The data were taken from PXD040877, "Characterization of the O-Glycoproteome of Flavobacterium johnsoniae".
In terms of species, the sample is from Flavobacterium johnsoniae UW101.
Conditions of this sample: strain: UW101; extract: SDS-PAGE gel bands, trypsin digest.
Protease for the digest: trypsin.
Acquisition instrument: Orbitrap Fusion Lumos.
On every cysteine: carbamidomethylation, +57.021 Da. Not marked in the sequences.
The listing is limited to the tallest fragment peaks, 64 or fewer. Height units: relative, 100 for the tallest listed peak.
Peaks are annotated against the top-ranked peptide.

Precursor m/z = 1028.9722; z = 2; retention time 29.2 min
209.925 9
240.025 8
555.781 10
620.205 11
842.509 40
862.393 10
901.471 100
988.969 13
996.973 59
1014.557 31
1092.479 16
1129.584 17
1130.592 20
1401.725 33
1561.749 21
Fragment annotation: 901.471 -> y8; 1014.557 -> y9 +I; 1129.584 -> y10 +D; 1401.725 -> y13 +GSK; 1561.749 -> y14 +C; 1092.479 -> b11-CH4SO; 996.973 -> precursor-CH4SO²⁺; 1130.592 -> y10 M+1
Plausible peptides:
* AGM[+15.9949]GYCGSKDIPTLQETGR (90%)
Formula: C84H137N25O31S2
Error: -2.7 ppm
Intensity explained: 74%
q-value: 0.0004
Source protein: Inosine-5'-monophosphate dehydrogenase (guaB, A5FHS6)
Order not shown by the fragments: A1-Y5, G7-K9, P12-R19